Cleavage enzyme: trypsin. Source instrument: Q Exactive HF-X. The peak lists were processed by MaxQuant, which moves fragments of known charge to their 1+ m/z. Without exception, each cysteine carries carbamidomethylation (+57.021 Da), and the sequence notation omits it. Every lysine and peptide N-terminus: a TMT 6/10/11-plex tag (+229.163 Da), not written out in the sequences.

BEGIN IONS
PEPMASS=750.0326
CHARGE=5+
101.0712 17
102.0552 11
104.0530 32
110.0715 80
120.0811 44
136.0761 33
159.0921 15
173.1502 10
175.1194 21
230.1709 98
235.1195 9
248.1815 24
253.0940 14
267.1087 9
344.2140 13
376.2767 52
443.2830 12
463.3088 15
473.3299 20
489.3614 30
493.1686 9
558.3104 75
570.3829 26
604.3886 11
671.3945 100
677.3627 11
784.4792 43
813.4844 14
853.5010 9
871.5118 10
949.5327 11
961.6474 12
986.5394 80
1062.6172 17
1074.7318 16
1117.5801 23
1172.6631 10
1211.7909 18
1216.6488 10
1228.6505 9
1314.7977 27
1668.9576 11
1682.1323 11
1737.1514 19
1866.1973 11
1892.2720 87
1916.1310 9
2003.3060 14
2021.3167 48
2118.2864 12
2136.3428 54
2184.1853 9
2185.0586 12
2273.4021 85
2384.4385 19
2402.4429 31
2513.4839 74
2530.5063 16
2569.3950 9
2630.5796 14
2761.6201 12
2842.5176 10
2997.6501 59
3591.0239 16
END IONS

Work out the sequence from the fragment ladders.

Precursor record: m/z 750.0326 | charge 5+ | neutral mass 3745.127 Da.

y series, read from the C-terminus, beginning at water plus a proton (19.018):
y1 376.2767: +357.2589 = K(+229.16)
y2 489.3614: +113.0847 = L/I
y3 604.3886: +115.0272 = D
y4 961.6474: +357.2588 = K(+229.16)
y5 1074.7318: +113.0844 = L/I
y6 1211.7909: +137.0591 = H
y8 1682.1323: +470.3414 = a gap, perhaps K(+229.16) + L/I
y10 1892.2720: +210.1397 = a gap, perhaps L/I + P
y11 2021.3167: +129.0447 = E
y12 2136.3428: +115.0261 = D
y13 2273.4021: +137.0593 = H
y14 2402.4429: +129.0408 = E
y15 2530.5063: +128.0634 = Q
Final y -> MH+: 1215.63 = an unread stretch

b series | from N-terminus | start H+ (1.007):
b1 344.2140: +343.2067 = N with the terminal +229.16
b2 443.2830: +99.0690 = V
b3 558.3104: +115.0274 = D
b4 671.3945: +113.0841 = L/I
b5 784.4792: +113.0847 = L/I
b6 871.5118: +87.0326 = S
b7 986.5394: +115.0276 = D
b8 1117.5801: +131.0407 = M
b9 1216.6488: +99.0687 = V

The steps fix NVDLLSDMVQEHDE<gap 210.1397><gap 470.3414>HLKDLK, where a mass stands for residues that they leave open. L stands for leucine or isoleucine, which have the same mass.

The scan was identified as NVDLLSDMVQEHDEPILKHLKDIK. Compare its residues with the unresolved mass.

- PI: calculated 210.137, observed 210.1397
- LK[+229.1629]: calculated 470.342, observed 470.3414
Peptide mass: 3745.126 Da (calculated).

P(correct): 99%
Assignments:
- imm(Q), 101.0712
- imm(E), 102.0552
- imm(M), 104.0530
- imm(H), 110.0715
- whole tag, 230.1709
- internal-HD, 253.0940
- internal-EH, 267.1087
- b(1), 344.2140
- y(1), 376.2767
- b(2), 443.2830
- y(2), 489.3614
- b(3), 558.3104
- y(3), 604.3886
- b(4), 671.3945
- b(5), 784.4792
- b(6)-H2O, 853.5010
- b(6), 871.5118
- y(4), 961.6474
- b(7), 986.5394
- y(5), 1074.7318
- b(8), 1117.5801
- y(6), 1211.7909
- b(9), 1216.6488
- y(8), 1682.1323
- y(10), 1892.2720
- y(11)-H2O, 2003.3060
- y(11), 2021.3167
- y(12), 2136.3428
- y(13), 2273.4021
- y(14)-H2O, 2384.4385
- y(14), 2402.4429
- y(15)-NH3, 2513.4839
- y(15), 2530.5063